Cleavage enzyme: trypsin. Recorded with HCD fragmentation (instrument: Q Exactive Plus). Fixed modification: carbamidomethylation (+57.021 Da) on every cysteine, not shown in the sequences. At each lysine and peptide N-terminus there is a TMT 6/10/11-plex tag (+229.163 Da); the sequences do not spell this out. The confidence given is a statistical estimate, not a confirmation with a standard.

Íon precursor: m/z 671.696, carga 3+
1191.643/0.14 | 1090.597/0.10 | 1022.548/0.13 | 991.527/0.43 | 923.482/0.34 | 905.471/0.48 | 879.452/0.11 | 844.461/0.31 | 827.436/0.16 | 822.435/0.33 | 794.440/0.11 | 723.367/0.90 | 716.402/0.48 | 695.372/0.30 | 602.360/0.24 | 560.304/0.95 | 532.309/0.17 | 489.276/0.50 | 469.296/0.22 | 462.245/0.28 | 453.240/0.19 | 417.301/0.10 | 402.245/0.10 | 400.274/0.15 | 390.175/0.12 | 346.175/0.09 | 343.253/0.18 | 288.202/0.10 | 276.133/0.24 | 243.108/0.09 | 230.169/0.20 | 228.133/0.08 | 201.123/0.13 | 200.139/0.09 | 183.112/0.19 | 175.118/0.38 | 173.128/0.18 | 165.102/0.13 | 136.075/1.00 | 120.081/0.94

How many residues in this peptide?
The peptide is 15 residues long.

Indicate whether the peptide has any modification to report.
No modifications to list.

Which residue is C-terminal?
Residue: arginine (R).

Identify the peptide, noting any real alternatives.
IGCYVTVFQNISNLR
Posterior probability: 0.99
Other contenders: nothing close

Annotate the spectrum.
120.08 is imm F, 136.08 is imm Y, 173.13 is internal-VT-28, 175.12 is y(1), 183.11 is internal-VT-18, 200.14 is internal-NI-28, 201.12 is internal-VT, 228.13 is internal-NI, 230.17 is tag ion, 243.11 is internal-QN, 276.13 is internal-FQ, 288.20 is y(2), 343.25 is b(1), 390.18 is internal-FQN, 400.27 is b(2), 402.25 is y(3), 489.28 is y(4), 532.31 is a(3), 560.30 is b(3), 602.36 is y(5), 695.37 is a(4), 716.40 is y(6), 723.37 is b(4), 794.44 is a(5), 822.44 is b(5), 827.44 is y(7)-17, 844.46 is y(7), 905.47 is b(6)-18, 923.48 is b(6), 991.53 is y(8), 1022.55 is b(7), 1090.60 is y(9), 1191.64 is y(10)

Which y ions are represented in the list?
y1, y2, y3, y4, y5, y6, y7, y8, y9 and y10.

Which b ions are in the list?
b1, b2, b3, b4, b5, b6 and b7.

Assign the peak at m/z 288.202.
m/z 288.202 represents y(2), namely the last 2 residues (LR), charge 1+.

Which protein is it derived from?
Bridging integrator 2 (Bin2, D3Z6Q9), residues 203 to 217.